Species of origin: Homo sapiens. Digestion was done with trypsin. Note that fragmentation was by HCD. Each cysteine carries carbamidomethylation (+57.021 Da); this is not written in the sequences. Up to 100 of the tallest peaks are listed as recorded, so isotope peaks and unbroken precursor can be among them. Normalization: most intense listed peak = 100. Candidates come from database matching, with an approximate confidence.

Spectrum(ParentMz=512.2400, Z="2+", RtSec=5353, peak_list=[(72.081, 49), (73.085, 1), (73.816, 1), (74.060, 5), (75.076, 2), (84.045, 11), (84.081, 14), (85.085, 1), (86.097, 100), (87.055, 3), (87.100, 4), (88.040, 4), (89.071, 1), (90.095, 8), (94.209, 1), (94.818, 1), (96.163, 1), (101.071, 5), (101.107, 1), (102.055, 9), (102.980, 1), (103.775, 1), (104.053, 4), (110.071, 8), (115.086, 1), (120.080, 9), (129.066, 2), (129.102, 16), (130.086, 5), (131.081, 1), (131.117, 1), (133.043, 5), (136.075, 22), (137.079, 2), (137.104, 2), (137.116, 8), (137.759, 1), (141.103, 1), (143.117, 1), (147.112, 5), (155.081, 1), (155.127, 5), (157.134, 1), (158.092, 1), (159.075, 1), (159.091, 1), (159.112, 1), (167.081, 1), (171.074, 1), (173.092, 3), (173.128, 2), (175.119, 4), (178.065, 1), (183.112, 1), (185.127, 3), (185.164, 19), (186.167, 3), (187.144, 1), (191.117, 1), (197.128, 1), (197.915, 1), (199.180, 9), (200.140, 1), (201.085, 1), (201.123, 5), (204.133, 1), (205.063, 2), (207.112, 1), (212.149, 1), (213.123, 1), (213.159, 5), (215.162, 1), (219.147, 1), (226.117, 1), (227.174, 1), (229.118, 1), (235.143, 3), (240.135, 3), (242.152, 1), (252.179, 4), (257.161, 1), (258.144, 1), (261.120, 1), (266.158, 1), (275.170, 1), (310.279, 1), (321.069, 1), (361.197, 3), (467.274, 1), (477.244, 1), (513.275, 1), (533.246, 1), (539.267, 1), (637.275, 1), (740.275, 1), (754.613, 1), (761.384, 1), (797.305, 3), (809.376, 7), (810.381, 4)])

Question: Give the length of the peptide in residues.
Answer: A total of 8 residues.

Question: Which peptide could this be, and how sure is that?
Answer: LLCCCIGK - 98%

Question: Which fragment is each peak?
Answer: 147.11 y1 | 204.13 y2 | 477.24 y4 | 637.28 y5 | 797.31 y6 | 227.17 b2 | 129.10 y1-H2O | 130.09 y1-NH3 | 199.18 a2 | 84.08 immonium K-NH3 | 86.10 immonium L/I | 101.11 immonium K | 133.04 immonium C(cam) | 85.09 immonium K-NH3 M+1 | 87.10 immonium L/I M+1